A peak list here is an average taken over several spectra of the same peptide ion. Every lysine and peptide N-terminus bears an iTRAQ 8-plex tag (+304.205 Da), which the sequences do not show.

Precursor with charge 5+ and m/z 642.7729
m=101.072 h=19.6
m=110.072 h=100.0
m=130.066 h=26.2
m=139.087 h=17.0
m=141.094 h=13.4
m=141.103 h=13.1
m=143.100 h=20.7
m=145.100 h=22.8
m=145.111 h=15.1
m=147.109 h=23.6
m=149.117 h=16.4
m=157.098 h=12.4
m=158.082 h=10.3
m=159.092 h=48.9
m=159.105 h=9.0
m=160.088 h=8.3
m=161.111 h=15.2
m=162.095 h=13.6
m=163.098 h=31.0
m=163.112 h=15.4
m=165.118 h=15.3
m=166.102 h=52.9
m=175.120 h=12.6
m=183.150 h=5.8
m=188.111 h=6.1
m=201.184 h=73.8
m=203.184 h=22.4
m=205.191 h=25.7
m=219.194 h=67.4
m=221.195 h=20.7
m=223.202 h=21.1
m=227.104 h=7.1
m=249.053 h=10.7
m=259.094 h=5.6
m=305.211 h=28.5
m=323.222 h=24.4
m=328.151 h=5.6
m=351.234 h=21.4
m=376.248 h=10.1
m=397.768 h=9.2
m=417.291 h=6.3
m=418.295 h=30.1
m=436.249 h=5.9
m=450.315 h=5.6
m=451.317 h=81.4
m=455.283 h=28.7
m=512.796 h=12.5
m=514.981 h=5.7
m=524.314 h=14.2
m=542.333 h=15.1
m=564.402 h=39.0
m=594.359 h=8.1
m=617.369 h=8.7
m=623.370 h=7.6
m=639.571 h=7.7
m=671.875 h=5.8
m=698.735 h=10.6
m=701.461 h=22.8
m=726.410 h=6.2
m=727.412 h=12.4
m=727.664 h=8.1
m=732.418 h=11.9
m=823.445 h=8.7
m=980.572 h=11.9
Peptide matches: {"GKN(deam)DNKPLSPETWQHLK": "fairly confident, 95%"}
Share of listed intensity explained: 37%; Bonds covered: 11 of 16; Species: Escherichia coli; Stretches of unproven order: G1-K2, N5-K6, P7-L8, P10-E11, W13-Q14
Fragment ions:
* 101.072 = Q immonium
* 110.072 = H immonium
* 159.092 = W immonium
* 305.211 = intact tag
* 328.151 = int(PET)
* 351.234 = y3^2
* 397.768 = b2^2
* 451.317 = y1
* 455.283 = b3^2
* 512.796 = b4^2
* 524.314 = b6^3
* 564.402 = y2
* 594.359 = b8^3
* 671.875 = y8^2
* 698.735 = b11^3
* 701.461 = y3
* 732.418 = b12^3

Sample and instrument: The sample comes from Escherichia coli. Note that fragmentation was by HCD.